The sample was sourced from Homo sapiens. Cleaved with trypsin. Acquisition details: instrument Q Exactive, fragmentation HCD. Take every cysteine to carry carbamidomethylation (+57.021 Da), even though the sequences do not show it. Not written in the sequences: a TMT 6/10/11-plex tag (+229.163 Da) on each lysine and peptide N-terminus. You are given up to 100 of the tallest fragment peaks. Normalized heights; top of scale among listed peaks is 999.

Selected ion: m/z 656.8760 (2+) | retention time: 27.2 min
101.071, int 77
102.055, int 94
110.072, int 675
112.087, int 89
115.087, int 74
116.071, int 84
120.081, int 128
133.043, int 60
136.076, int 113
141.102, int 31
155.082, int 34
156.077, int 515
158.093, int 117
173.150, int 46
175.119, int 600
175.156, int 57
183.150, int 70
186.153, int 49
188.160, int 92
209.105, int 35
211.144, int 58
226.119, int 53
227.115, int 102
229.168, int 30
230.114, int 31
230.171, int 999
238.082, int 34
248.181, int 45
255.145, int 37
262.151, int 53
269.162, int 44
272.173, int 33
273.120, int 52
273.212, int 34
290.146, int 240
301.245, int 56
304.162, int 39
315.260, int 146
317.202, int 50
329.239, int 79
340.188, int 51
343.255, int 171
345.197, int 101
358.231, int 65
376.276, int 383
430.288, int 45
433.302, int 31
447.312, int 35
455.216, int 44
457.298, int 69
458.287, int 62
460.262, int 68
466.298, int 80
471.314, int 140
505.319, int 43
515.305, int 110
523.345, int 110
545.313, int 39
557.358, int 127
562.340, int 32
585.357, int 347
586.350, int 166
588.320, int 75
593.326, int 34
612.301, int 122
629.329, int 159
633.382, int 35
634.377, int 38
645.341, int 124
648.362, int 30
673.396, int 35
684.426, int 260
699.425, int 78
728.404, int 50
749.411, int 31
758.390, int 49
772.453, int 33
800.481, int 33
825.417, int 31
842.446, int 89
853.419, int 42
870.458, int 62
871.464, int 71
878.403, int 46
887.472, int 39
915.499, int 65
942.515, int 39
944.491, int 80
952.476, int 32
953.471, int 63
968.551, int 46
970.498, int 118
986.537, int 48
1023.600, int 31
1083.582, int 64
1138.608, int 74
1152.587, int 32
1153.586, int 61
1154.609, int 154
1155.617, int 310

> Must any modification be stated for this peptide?
Modifications to report: none.

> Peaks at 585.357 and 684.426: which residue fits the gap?
The gap equals 99.069 and corresponds to valine (V), which has a residue mass of 99.068.

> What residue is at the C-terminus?
R, arginine.

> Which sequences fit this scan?
IQNVPLEDR (0.99)

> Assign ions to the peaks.
175.119: y1; 290.146: y2; 629.329: y5; 842.446: y7; 970.498: y8; 343.255: b1; 471.314: b2; 585.357: b3; 684.426: b4; 1023.600: b7; 158.093: y1-NH3; 273.120: y2-NH3; 612.301: y5-NH3; 825.417: y7-NH3; 953.471: y8-NH3; 315.260: a1; 557.358: a3; 648.362: parent-NH3²⁺; 340.188: internal-PLE; 455.216: internal-PLED; 101.071: immonium Q; 102.055: immonium E; 112.087: immonium R-NH3; 230.171: cleaved tag

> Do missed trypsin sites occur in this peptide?
No site was missed.